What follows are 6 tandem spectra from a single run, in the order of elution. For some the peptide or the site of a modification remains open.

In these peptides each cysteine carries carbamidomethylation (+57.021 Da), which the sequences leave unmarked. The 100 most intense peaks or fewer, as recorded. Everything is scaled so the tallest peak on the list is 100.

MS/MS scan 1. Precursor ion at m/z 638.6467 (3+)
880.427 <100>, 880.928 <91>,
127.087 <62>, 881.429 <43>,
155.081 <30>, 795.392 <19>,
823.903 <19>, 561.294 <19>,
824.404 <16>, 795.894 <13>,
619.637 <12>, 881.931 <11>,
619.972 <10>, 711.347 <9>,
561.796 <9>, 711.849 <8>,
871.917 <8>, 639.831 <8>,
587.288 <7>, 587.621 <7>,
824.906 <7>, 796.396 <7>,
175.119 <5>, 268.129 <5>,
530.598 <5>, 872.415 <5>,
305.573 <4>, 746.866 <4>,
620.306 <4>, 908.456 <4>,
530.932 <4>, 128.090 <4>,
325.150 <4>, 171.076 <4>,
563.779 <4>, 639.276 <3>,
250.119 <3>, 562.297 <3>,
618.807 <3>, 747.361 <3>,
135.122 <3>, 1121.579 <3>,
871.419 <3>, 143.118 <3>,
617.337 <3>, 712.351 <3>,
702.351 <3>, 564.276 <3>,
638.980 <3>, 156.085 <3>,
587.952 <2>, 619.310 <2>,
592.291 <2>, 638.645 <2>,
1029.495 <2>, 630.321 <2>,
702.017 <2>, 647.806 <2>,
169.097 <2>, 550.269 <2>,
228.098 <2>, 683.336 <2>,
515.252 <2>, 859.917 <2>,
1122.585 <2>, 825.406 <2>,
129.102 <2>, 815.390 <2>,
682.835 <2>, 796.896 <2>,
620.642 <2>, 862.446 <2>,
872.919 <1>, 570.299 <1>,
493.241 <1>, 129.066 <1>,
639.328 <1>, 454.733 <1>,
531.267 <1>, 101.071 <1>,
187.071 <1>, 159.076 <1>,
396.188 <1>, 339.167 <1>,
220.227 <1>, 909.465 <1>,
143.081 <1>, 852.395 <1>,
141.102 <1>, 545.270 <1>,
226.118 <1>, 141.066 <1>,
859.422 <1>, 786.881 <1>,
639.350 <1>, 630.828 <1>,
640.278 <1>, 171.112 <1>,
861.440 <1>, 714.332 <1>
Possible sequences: not identified

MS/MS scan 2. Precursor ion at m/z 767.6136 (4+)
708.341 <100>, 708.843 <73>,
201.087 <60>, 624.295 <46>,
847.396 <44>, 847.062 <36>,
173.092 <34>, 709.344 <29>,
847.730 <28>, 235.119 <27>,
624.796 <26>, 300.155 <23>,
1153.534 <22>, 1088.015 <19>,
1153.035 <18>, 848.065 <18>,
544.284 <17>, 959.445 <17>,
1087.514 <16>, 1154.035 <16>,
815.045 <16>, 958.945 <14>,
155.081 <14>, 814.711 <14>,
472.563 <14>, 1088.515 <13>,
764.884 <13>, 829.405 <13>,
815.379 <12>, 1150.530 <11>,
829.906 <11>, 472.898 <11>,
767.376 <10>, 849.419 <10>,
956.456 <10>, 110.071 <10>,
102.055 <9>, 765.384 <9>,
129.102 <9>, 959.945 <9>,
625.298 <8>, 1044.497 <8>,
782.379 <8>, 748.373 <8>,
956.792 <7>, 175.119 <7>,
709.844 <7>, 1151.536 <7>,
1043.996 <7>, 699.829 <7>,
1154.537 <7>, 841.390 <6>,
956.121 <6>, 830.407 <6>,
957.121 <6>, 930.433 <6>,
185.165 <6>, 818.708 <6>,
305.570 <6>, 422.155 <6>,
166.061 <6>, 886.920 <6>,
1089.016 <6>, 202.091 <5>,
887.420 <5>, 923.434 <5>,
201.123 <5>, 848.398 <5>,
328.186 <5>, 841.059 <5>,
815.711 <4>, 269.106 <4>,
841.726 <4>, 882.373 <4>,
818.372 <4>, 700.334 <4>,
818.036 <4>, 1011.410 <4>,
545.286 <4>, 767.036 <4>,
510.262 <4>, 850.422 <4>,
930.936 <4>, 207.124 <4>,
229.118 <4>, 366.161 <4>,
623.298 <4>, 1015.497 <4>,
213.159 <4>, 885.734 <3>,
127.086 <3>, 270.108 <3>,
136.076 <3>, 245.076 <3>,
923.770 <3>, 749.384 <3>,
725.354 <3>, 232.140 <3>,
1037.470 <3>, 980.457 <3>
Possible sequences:
#1 AEVIDPHMSGLGSN[+0.9840]EIPGREGHGGSAYATR as its M+1 isotope: 90%
Elemental formula: C128H200N40O46S
Marked peaks: y(1) 175.119, y(4) 510.262, y(7) 725.354, y(8) 782.379, y(14)++ 708.341, y(14)+++ 472.563, y(15)++ 764.884, y(16)++ 829.405, y(17)++ 886.920, y(18)++ 930.433, y(19)++ 958.945, y(21)++ 1043.996, y(22)++ 1087.514, y(23)++ 1153.035, y(24)+++ 814.711, y(25)+++ 847.062, y(28)+++ 956.121, b(2) 201.087, b(3) 300.155, b(9) 980.457, b(10) 1037.470, y(14)-NH3++ 699.829, a(2) 173.092, int(PG-CO) 127.086, int(PG) 155.081, int(VI-CO) 185.165, int(EV-CO) 201.123, int(PH-CO) 207.124, int(VI) 213.159, int(EV) 229.118, int(PH) 235.119, int(N[+0.9840]E) 245.076, int(HM) 269.106, int(VID) 328.186, int(PHM) 366.161, int(PHMSGL) 623.298, imm(E) 102.055, imm(H) 110.071, imm(Y) 136.076, b(2) M+1 202.091, y(14)+++ M+1 472.898, y(14)-NH3++ M+1 700.334, y(14)++ M+1 708.843, y(14)++ M+2 709.344, y(14)++ M+3 709.844, y(15)++ M+1 765.384, y(24)+++ M+1 815.045, y(24)+++ M+2 815.379, y(24)+++ M+3 815.711, y(16)++ M+1 829.906, y(16)++ M+2 830.407, y(25)+++ M+1 847.396, y(25)+++ M+2 847.730, y(25)+++ M+3 848.065, y(17)++ M+1 887.420, y(18)++ M+1 930.936, y(28)+++ M+1 956.456, y(28)+++ M+2 956.792, y(28)+++ M+3 957.121, y(19)++ M+1 959.445, y(19)++ M+2 959.945, y(21)++ M+1 1044.497, y(22)++ M+1 1088.015, y(22)++ M+2 1088.515, y(22)++ M+3 1089.016, y(23)++ M+1 1153.534, y(23)++ M+2 1154.035, y(23)++ M+3 1154.537

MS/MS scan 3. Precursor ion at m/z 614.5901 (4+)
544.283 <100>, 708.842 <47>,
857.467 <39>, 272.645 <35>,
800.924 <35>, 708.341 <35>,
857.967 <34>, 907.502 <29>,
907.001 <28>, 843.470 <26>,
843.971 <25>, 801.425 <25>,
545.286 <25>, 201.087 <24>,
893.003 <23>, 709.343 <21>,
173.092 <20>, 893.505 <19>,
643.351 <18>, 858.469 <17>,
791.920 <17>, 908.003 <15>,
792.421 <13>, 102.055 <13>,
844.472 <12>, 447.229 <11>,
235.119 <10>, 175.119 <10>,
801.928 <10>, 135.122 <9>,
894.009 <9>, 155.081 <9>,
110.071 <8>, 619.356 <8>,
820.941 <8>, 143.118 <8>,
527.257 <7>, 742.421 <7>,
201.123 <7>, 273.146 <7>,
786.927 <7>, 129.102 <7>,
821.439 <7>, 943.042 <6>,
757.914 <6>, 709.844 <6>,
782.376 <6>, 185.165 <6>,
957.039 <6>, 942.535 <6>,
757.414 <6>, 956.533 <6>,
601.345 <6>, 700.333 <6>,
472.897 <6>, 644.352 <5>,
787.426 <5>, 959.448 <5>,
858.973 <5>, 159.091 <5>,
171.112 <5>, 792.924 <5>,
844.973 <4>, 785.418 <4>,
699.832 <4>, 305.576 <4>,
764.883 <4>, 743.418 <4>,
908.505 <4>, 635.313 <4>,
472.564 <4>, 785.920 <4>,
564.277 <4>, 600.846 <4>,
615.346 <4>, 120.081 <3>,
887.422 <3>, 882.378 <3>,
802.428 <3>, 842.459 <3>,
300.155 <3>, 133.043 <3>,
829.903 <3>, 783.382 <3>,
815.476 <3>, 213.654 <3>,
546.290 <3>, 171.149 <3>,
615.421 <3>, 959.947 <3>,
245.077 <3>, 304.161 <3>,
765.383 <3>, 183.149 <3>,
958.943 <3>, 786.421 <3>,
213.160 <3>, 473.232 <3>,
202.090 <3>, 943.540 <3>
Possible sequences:
#1 RIVYSPVAGTRPSESIVVPGNTR: 99%
Elemental formula: C107H179N33O33
Precursor error: -1.2 ppm
Marked peaks: y(1) 175.119, y(4) 447.229, y(5) 544.283, y(5)++ 272.645, y(6) 643.351, y(7) 742.421, y(9) 942.535, y(15)++ 785.418, y(16)++ 820.941, b(5) 619.356, b(7) 815.476, b(11)++ 600.846, b(14)++ 757.414, b(15)++ 800.924, b(16)++ 857.467, b(17)++ 907.001, b(18)++ 956.533, y(5)-NH3 527.257, b(5)-H2O 601.345, b(15)-H2O++ 791.920, int(VA-CO) 143.118, int(PG) 155.081, int(VA) 171.112, int(IV-CO) 185.165, int(SI) 201.123, int(IV) 213.160, imm(E) 102.055, y(5)++ M+1 273.146, y(5) M+1 545.286, y(5) M+2 546.290, y(6) M+1 644.352, y(7) M+1 743.418, b(14)++ M+1 757.914, y(15)++ M+1 785.920, y(15)++ M+2 786.421, b(15)-H2O++ M+1 792.421, b(15)-H2O++ M+2 792.924, b(15)++ M+1 801.425, b(15)++ M+2 801.928, b(15)++ M+3 802.428, y(16)++ M+1 821.439, b(16)++ M+1 857.967, b(16)++ M+2 858.469, b(16)++ M+3 858.973, b(17)++ M+1 907.502, b(17)++ M+2 908.003, b(17)++ M+3 908.505, y(9) M+1 943.540, b(18)++ M+1 957.039

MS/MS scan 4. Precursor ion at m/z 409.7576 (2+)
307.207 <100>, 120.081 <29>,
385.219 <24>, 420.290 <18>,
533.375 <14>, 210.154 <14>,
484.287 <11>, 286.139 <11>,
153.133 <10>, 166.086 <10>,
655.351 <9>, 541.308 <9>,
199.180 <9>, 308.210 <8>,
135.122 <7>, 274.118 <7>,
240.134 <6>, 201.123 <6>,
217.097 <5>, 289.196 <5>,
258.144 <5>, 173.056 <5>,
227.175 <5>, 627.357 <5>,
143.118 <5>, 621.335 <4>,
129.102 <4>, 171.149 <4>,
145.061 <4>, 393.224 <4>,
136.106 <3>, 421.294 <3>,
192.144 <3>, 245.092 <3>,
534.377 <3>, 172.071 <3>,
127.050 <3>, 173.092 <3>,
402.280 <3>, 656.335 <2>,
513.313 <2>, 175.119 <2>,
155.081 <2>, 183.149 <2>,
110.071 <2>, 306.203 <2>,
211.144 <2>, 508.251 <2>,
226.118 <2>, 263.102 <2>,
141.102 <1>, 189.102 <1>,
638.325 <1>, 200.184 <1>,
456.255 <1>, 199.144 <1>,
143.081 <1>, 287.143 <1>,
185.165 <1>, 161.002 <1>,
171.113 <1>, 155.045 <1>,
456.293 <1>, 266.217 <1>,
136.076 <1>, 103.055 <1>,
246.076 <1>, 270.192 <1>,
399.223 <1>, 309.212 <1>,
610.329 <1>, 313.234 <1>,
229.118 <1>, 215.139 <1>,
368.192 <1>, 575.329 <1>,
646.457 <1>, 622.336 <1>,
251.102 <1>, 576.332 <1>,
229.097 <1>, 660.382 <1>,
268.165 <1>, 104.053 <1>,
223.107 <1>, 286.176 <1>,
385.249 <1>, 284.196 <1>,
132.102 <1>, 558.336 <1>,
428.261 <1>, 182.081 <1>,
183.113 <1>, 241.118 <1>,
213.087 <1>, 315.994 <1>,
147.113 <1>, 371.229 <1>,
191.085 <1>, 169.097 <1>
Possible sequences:
#1 AVDIPGLK[+6.0201]: 98%
Elemental formula: C31[13C]6H65N9O11
Precursor error: +0.2 ppm
Marked peaks: y(1) 153.133, y(2) 266.217, y(4) 420.290, y(5) 533.375, b(2) 171.113, b(3) 286.139, b(4) 399.223, y(1)-H2O 135.122, y(1)-NH3 136.106, y(4)-H2O 402.280, a(2) 143.118, a(3) 258.144, a(4) 371.229, b(3) M+1 287.143, y(4) M+1 421.294, y(5) M+1 534.377

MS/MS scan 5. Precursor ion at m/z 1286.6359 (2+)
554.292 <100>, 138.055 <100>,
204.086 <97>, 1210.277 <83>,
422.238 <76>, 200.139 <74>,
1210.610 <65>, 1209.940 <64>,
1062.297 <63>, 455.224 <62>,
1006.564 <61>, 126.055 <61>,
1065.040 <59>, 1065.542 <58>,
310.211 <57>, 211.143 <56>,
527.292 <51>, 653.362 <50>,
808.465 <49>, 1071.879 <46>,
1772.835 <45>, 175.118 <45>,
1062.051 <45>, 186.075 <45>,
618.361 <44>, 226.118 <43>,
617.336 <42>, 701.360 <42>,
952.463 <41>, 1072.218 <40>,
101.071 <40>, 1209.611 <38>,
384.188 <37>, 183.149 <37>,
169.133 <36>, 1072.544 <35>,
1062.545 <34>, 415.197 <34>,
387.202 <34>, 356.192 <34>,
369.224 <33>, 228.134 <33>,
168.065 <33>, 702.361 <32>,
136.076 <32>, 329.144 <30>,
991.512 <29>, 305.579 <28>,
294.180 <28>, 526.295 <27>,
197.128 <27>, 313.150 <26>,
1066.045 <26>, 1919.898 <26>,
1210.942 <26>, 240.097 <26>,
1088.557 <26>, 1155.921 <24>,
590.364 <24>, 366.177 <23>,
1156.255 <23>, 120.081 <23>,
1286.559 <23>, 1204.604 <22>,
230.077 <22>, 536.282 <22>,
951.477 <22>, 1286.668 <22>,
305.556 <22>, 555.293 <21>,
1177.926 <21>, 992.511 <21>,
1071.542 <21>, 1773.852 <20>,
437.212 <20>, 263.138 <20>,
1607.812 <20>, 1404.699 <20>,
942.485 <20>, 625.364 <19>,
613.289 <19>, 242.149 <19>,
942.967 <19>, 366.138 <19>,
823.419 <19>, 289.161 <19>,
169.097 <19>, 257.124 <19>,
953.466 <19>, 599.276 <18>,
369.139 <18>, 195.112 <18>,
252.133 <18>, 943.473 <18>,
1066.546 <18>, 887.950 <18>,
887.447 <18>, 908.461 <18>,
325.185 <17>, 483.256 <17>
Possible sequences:
#1 VPAGSAAVFPCMASGYPTPAITWSK[+6.0201]: 90%
Elemental formula: C111[13C]6H176N28O33S2
Precursor error: -1.0 ppm
Marked peaks: y(4) 527.292, y(7) 808.465, y(9) 1006.564, y(16) 1772.835, y(17) 1919.898, b(2) 197.128, b(4) 325.185, b(6) 483.256, b(7) 554.292, b(8) 653.362, y(11)-NH3 1209.611, b(7)-H2O 536.282, a(2) 169.133, a(7) 526.295, a(8) 625.364, imm(F) 120.081, imm(Y) 136.076, b(7) M+1 555.293, y(16) M+1 1773.852

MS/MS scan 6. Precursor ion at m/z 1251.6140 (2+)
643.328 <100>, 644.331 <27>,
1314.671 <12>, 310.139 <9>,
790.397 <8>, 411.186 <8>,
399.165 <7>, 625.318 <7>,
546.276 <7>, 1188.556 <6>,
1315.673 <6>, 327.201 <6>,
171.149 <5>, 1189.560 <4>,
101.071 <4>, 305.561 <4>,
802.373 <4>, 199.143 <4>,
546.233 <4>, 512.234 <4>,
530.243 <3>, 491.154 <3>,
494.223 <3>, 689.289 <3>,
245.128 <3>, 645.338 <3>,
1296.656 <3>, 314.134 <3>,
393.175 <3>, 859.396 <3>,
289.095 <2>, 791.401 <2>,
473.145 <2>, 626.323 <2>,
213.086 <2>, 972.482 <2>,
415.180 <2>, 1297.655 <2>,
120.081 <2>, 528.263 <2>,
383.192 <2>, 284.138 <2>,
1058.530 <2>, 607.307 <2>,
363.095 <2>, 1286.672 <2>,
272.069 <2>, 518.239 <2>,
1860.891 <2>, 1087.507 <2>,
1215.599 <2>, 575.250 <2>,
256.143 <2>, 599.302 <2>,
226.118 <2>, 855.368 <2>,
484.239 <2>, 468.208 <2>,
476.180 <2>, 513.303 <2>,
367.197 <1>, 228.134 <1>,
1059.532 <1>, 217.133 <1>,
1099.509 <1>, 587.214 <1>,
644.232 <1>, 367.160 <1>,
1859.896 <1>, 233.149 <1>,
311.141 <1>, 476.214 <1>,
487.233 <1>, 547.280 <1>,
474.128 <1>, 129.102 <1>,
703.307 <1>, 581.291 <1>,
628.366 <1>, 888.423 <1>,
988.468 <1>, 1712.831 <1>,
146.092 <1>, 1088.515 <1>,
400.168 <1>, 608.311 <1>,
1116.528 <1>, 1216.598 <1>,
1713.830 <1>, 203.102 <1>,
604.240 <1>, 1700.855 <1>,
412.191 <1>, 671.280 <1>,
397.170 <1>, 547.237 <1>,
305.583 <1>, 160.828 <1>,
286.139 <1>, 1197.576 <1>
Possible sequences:
#1 VVQCSDLGLDKVPWDFPPDTTL: 99%
Elemental formula: C113H172N26O36S
Precursor error: -0.6 ppm
Marked peaks: y(2) 233.149, y(5) 546.276, y(6) 643.328, y(7) 790.397, y(10) 1188.556, y(15) 1700.855, b(2) 199.143, b(3) 327.201, b(4) 487.233, b(6) 689.289, b(7) 802.373, b(8) 859.396, b(9) 972.482, b(10) 1087.507, b(11) 1215.599, b(12) 1314.671, b(15) 1712.831, b(16) 1859.896, y(5)-H2O 528.263, y(6)-H2O 625.318, b(6)-H2O 671.280, b(11)-H2O++ 599.302, b(12)-H2O 1296.656, a(2) 171.149, a(12) 1286.672, int(TT) 203.102, int(PD) 213.086, int(FP-CO) 217.133, int(VQ) 228.134, int(FP) 245.128, int(PW-CO) 256.143, int(PW) 284.138, int(DLG) 286.139, int(QC) 289.095, int(PPD) 310.139, int(PDT) 314.134, int(CSD) 363.095, int(PWD) 399.165, int(PPDT) 411.186, int(PDTT) 415.180, int(CSDL) 476.180, int(QCSD) 491.154, int(PPDTT) 512.234, int(PWDF) 546.233, imm(Q) 101.071, imm(F) 120.081, int(PPD) M+1 311.141, int(PWD) M+1 400.168, int(PPDT) M+1 412.191, int(PWDF) M+1 547.237, y(5) M+1 547.280, y(6)-H2O M+1 626.323, y(6) M+1 644.331, y(6) M+2 645.338, y(7) M+1 791.401, b(10) M+1 1088.515, y(10) M+1 1189.560, b(11) M+1 1216.598, b(12)-H2O M+1 1297.655, b(12) M+1 1315.673, b(15) M+1 1713.830, b(16) M+1 1860.891

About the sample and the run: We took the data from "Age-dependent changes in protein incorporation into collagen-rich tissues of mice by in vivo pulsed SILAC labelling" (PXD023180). The sample originates from Mus musculus. Conditions of this sample: treatment: pulsed SILAC heavy lysine diet. The peptides result from digestion with trypsin. MS2 fragmentation method: HCD.